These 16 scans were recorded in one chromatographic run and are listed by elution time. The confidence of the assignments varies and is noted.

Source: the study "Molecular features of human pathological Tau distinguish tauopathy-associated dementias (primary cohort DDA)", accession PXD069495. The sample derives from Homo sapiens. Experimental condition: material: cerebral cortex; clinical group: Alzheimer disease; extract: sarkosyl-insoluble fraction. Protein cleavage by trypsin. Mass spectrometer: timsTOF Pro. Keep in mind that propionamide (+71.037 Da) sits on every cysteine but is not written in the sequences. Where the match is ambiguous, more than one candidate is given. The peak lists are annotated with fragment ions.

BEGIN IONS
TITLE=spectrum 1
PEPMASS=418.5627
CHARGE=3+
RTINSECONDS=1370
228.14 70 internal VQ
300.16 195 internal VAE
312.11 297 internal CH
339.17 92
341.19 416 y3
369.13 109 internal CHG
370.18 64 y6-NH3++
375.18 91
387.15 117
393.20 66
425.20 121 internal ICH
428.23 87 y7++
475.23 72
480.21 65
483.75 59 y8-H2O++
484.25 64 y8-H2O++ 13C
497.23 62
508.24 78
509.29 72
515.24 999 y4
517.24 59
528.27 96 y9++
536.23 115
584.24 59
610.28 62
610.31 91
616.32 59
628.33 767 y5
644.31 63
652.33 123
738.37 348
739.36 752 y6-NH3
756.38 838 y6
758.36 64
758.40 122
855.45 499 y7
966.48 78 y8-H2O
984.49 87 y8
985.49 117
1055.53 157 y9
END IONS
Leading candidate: VVAEVQICHGK (near certain)
Mods: only the fixed ones | Formula: C54H92N16O16S | Precursor mass error: +5.2 ppm | Intensity explained: 74%

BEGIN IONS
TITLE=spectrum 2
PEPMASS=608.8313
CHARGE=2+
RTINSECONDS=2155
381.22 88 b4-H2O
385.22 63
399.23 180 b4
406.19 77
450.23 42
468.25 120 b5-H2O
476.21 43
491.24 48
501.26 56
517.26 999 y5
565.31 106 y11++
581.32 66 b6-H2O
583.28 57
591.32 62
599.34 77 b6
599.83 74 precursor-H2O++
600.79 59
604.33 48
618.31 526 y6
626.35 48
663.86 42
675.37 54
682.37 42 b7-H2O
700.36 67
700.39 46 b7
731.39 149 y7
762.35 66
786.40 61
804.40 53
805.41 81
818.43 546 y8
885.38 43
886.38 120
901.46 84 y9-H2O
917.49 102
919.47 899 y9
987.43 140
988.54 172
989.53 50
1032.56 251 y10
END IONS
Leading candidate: SPITSLTPGESK (near certain)
Mods: none | Formula: C52H89N13O20 | Precursor mass error: +11.0 ppm | Intensity explained: 72%

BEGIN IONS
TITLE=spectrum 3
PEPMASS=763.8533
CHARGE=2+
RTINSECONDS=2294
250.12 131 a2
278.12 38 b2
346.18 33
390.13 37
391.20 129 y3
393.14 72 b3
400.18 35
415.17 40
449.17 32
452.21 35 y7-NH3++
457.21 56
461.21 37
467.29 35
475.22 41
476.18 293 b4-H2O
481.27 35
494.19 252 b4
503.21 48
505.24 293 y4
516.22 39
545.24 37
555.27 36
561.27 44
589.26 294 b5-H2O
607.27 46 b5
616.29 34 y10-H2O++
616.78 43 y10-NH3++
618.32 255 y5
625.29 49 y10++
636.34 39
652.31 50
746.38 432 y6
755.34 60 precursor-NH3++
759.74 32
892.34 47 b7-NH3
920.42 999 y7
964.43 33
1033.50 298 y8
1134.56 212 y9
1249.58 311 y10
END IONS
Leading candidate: NYDTICQINSER (near certain)
Mods: only the fixed ones | Formula: C62H99N19O24S | Precursor mass error: +5.9 ppm | Intensity explained: 85%

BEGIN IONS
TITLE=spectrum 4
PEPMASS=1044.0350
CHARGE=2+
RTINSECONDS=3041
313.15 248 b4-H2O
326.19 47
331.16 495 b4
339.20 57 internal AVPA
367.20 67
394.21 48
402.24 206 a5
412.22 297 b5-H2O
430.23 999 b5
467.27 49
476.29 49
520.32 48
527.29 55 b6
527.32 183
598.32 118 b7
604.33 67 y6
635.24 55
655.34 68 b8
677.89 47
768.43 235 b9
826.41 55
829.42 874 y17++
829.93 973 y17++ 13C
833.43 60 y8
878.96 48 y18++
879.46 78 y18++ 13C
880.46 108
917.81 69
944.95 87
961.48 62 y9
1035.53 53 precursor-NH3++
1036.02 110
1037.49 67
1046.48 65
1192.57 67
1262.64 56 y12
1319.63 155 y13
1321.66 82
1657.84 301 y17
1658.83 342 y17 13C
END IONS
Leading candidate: SATAVPAGLGATEQTQEGLTGK (very likely)
Mods: none | Formula: C87H147N25O34 | Precursor mass error: +0.6 ppm | Intensity explained: 82%

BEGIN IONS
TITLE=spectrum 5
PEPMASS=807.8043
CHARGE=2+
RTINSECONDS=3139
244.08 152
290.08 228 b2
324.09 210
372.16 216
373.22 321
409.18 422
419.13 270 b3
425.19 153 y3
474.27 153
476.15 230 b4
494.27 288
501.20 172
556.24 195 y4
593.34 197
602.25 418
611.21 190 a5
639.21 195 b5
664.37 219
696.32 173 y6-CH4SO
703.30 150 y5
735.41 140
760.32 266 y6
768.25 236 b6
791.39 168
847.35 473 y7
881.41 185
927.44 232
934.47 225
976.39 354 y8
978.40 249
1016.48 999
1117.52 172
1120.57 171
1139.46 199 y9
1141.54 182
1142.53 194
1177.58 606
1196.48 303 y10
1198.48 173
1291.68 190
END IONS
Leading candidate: CDEGYESGFMMM[+15.9949]K (toss-up); else CDEGYESGFMM[+15.9949]MK (toss-up); else CDEGYESGFM[+15.9949]MMK (long shot)
The fragments leave the site open.

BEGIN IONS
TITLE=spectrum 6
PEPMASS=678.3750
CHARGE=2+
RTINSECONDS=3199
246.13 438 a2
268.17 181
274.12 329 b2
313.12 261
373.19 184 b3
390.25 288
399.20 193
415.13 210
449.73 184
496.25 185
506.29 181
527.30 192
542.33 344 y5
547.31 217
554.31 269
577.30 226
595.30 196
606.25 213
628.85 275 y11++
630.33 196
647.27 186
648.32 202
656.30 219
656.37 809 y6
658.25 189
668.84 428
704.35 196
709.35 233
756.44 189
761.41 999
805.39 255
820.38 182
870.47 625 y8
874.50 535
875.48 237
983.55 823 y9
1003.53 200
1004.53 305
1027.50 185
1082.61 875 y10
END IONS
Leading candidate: VCVLDVNPQAVK (near certain)
Mods: only the fixed ones | Formula: C59H102N16O18S | Precursor mass error: +5.6 ppm | Intensity explained: 37%

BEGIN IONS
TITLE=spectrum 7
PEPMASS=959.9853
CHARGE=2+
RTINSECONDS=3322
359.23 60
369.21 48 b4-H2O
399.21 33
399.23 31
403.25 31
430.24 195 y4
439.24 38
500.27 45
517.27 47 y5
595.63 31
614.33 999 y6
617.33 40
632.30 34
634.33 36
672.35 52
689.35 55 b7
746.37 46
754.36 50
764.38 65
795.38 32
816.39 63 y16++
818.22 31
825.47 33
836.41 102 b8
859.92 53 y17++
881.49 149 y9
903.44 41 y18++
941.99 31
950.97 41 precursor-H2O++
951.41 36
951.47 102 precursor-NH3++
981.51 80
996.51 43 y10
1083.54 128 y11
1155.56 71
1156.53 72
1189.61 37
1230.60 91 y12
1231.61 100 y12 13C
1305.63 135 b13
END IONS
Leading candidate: ISSVSSQFSDGPIPSPSAR (near certain)
Mods: none | Formula: C82H131N23O30 | Precursor mass error: +6.7 ppm | Intensity explained: 70%

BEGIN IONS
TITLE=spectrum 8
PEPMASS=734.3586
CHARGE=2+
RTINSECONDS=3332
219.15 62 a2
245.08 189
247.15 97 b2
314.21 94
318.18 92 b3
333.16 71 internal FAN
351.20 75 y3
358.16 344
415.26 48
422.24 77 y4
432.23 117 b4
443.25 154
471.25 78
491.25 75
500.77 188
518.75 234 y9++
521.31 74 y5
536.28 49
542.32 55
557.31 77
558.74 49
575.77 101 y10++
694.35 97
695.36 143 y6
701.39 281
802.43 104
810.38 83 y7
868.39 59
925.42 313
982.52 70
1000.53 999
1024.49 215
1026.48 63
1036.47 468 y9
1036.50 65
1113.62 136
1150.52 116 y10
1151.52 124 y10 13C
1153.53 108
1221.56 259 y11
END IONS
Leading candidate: VFANPEDCVAFGK (near certain)
Mods: only the fixed ones | Formula: C66H98N16O20S | Precursor mass error: +11.1 ppm | Intensity explained: 36%

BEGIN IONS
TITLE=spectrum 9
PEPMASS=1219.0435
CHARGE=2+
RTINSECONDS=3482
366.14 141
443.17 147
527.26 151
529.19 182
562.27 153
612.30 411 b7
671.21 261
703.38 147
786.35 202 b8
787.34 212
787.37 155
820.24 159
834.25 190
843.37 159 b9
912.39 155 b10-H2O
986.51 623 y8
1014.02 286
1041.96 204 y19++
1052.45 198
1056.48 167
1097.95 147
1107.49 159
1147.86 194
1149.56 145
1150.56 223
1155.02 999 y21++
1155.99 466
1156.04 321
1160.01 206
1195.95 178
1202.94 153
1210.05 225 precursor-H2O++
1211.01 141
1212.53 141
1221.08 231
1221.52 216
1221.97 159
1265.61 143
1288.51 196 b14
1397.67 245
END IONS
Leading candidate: GAPEGTVCGSDGADYPGECQLLR (very likely)
Mods: only the fixed ones | Formula: C100H157N29O38S2 | Precursor mass error: +1.6 ppm | Intensity explained: 35%

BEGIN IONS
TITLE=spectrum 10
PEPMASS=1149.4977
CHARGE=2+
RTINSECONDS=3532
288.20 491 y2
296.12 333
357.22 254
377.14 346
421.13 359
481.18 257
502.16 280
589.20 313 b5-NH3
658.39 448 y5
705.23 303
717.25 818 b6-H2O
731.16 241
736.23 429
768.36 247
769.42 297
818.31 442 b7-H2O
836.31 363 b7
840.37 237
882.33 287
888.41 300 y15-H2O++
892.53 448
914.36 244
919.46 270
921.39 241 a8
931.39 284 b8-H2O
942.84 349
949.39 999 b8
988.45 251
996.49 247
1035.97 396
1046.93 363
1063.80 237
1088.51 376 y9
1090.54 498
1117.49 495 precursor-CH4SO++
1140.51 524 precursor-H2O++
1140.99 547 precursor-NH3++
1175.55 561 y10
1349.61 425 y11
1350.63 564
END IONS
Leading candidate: NNM[+15.9949]ETETLCSDEDAQELLR (very likely)
Mods: oxidation on M3 | Formula: C90H148N26O40S2 | Precursor mass error: +0.9 ppm | Intensity explained: 50%

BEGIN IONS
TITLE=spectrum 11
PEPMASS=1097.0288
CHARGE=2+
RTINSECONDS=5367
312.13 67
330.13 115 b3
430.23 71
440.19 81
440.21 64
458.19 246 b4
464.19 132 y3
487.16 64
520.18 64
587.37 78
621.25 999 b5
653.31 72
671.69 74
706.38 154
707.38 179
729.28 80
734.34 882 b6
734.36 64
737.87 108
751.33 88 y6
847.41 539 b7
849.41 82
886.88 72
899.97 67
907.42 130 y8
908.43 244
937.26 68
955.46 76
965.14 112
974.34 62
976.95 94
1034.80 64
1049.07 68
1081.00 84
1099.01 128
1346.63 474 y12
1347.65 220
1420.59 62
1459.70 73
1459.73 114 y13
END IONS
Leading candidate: [+42.0106]-ADTQYILPNDIGVSSLDCR (very likely)
Mods: acetylation on the N-terminus | Formula: C93H149N25O34S | Precursor mass error: +0.5 ppm | Intensity explained: 57%

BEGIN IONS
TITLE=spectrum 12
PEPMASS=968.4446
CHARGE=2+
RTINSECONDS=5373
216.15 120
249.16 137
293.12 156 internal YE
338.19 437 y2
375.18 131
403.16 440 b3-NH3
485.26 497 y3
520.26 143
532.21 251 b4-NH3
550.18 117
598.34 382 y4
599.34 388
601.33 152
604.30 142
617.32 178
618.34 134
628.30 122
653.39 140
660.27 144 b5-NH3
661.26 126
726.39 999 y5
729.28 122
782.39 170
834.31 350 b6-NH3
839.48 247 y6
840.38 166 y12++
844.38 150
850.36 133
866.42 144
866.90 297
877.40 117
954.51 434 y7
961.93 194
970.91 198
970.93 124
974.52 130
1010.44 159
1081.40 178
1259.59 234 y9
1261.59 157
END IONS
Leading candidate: QQYEQCMDLQLFYR (near certain)
Mods: only the fixed ones | Formula: C85H126N22O26S2 | Precursor mass error: +4.7 ppm | Intensity explained: 52%

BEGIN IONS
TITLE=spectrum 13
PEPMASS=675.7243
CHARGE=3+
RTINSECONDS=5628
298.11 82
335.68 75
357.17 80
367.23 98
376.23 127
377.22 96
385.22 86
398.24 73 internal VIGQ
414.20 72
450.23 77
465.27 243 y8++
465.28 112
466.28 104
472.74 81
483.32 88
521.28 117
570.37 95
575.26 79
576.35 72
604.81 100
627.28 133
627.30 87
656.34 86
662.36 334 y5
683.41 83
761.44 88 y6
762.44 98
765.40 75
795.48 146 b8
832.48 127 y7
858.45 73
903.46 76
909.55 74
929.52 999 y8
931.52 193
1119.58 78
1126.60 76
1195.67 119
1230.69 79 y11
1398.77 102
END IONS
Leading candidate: LVIGQNGILSTPAVSCIIR (very likely)
Mods: only the fixed ones | Formula: C89H157N25O26S | Precursor mass error: +2.9 ppm | Intensity explained: 41%

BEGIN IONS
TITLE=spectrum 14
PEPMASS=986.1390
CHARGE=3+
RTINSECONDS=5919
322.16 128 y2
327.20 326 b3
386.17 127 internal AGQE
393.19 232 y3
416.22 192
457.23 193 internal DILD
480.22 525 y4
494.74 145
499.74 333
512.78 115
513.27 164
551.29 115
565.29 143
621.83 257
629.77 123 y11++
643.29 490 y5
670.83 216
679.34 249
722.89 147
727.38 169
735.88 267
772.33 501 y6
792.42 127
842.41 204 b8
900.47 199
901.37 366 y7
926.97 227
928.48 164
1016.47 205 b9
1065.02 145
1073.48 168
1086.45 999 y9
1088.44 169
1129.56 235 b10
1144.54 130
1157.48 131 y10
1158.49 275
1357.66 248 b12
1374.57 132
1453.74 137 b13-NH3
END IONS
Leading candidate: QVVIDGETCLLDILDTAGQEEYSAM[+15.9949]R (near certain)
Mods: oxidation on M25 | Formula: C124H202N32O47S2 | Precursor mass error: +3.7 ppm | Intensity explained: 55%

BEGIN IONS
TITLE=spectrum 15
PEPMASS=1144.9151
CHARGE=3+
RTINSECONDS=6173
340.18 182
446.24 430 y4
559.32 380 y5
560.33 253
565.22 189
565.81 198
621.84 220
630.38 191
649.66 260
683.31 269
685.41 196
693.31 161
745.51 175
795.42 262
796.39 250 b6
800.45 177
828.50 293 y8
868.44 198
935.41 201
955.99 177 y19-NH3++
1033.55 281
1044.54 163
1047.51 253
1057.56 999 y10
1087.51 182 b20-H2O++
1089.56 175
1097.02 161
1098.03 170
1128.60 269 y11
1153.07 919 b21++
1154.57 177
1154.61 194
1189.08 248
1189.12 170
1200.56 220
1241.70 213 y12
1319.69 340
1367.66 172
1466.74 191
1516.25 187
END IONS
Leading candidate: LYQVEYAMEAIGHAGTCLGILANDGVLLAAER (toss-up)

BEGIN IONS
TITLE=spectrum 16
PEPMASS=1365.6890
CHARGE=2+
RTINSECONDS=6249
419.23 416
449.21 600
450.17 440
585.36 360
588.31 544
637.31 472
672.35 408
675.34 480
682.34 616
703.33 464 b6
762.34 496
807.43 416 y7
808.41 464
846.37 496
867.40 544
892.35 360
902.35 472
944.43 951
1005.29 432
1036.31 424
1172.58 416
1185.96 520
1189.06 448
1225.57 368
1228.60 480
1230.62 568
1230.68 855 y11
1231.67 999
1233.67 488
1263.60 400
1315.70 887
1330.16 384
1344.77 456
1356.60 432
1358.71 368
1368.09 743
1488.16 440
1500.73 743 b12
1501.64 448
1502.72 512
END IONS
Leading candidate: NNIDVFYFSCLIPLNVLFVEDGK (toss-up)